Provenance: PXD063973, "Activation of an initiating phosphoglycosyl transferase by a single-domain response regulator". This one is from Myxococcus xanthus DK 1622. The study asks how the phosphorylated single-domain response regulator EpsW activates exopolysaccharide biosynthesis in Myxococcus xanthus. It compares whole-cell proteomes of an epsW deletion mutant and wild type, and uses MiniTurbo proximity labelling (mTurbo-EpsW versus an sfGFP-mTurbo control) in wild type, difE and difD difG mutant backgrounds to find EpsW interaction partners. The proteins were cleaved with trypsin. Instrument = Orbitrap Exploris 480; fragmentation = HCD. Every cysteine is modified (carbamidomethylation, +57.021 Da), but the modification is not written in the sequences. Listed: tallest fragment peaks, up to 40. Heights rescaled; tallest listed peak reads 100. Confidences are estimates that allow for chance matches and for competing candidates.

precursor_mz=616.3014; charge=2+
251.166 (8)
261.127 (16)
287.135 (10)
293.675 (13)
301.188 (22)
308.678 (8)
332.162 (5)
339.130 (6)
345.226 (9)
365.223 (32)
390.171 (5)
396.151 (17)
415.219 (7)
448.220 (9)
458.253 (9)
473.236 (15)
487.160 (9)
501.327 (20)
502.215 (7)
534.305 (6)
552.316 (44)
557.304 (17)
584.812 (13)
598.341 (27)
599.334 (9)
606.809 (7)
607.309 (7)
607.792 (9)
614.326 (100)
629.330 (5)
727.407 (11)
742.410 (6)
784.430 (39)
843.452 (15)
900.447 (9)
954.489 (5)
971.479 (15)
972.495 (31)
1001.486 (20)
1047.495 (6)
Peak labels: [(473.236, "y5"), (900.447, "y9"), (971.479, "y10"), (261.127, "b2"), (332.162, "b3"), (607.792, "prec-17^2")]
Best candidate: M[+15.9949]IAGQLEPDGGK
Probability correct: 90%
Next best: none
Modifications: oxidation on M1; Precursor mass error: -2.6 ppm; Bond coverage: 3 of 11; From protein: Probable ATP-binding protein YbiT (MXAN_4586, Q1D3L9); Species: Myxococcus xanthus; Residues whose order the peaks leave open: M1-I2, G4-E7, P8-K12
Another precursor seems to contribute: ETGCGIGPDVAR (2+, m/z 616.29): y3 345.226, y5 557.304, y6 614.326, y7 727.407, y8 784.430, y10 1001.486